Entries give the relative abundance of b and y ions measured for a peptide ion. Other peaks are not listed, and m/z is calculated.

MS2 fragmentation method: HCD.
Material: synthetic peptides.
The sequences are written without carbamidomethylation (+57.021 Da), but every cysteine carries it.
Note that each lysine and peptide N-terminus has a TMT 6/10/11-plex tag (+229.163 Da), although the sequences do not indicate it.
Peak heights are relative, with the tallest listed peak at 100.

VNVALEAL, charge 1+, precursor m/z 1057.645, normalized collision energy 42
132.102,2 y1 / 329.239,52 b1 / 443.282,100 b2 / 542.350,36 b3 / 613.387,28 b4 / 726.471,5 b5 / 855.514,2 b6

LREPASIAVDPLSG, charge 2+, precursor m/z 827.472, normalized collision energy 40
163.071,7 y2 / 276.155,5 y3 / 343.254,6 b1 / 373.208,12 y4 / 498.806,44 b7++ / 499.355,6 b2 / 534.324,80 b8++ / 583.858,14 b9++
628.398,10 b3 / 641.372,100 b10++ / 689.898,4 b11++ / 796.488,3 b5 / 883.520,15 b6 / 996.604,8 b7 / 1067.641,18 b8 / 1166.709,4 b9
1281.736,29 b10

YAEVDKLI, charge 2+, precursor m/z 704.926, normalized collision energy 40
393.234,74 b1 / 464.271,47 b2 / 473.295,3 y6++ / 582.837,28 b6++ / 593.313,89 b3 / 602.444,90 y3 / 639.379,14 b7++ / 692.382,26 b4
717.471,21 y4 / 807.409,100 b5 / 816.539,16 y5 / 945.582,10 y6 / 1016.619,19 y7

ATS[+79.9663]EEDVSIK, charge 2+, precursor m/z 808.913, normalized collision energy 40
301.207,52 b1 / 376.276,100 y1 / 402.255,20 b2 / 489.360,25 y2 / 576.392,47 y3 / 675.460,40 y4 / 790.487,7 y5 / 919.530,8 y6
942.365,4 b6

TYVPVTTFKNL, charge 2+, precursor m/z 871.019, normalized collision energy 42
593.350,100 b3 / 603.403,38 y3 / 690.402,10 b4 / 748.450,5 b9++ / 750.471,32 y4 / 789.471,18 b5 / 805.471,5 b10++ / 851.519,26 y5
890.518,11 b6 / 952.567,25 y6 / 991.566,9 b7 / 1051.635,6 y7 / 1148.688,36 y8

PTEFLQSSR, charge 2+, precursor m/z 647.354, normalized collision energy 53
175.119,74 y1 / 262.151,18 y2 / 349.183,11 y3 / 428.271,34 b2 / 477.242,7 y4 / 557.313,100 b3 / 590.326,5 y5 / 704.382,23 b4
737.394,5 y6 / 817.466,2 b5

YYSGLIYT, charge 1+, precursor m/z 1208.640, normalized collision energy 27
393.234,13 b1 / 556.297,17 b2 / 643.329,15 b3 / 700.350,19 b4 / 813.434,77 b5 / 816.414,1 y7 / 926.518,100 b6 / 1089.582,49 b7

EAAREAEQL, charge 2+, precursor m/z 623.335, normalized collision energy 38
132.102,11 y1 / 260.160,15 y2 / 329.198,25 b4++ / 359.213,48 b1 / 389.203,2 y3 / 393.719,24 b5++ / 429.238,16 b6++ / 430.250,22 b2
493.759,100 b7++ / 501.287,29 b3 / 557.788,63 b8++ / 657.388,2 b4 / 745.384,4 y6 / 786.431,3 b5 / 816.421,8 y7 / 887.458,30 y8
986.510,8 b7 / 1114.569,2 b8